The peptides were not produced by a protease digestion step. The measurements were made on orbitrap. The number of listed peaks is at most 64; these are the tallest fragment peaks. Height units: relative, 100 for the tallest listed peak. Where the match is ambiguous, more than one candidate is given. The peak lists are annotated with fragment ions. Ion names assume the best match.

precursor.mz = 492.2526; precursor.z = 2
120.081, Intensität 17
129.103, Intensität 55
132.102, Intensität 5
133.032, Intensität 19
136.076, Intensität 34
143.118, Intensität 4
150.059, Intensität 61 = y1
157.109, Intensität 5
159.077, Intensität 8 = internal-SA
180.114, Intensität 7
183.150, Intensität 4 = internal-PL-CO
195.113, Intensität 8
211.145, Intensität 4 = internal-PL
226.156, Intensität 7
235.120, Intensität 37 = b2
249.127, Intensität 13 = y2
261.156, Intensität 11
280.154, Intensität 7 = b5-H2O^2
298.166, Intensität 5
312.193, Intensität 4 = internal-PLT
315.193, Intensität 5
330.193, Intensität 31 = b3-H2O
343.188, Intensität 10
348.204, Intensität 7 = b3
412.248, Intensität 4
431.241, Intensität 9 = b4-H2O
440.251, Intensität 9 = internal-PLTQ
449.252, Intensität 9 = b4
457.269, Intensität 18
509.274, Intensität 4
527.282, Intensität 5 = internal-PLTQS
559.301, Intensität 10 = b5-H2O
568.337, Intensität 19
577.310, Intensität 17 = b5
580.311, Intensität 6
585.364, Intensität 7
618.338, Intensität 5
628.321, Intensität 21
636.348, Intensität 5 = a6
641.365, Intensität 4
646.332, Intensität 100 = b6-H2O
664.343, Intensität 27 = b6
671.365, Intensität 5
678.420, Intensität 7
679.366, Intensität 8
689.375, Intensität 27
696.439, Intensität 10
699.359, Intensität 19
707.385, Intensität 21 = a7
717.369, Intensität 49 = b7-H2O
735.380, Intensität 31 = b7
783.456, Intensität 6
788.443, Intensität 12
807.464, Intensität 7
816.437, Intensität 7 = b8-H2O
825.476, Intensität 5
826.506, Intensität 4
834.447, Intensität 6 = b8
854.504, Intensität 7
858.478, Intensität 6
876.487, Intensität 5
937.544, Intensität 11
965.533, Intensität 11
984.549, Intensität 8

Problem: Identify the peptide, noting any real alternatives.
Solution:
1. HPLTQSAVM | 0.99

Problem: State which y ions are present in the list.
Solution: y1 and y2.

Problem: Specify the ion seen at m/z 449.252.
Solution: The peak at m/z 449.252 is assigned to b4, which represents the first 4 residues (HPLT), charge 1+.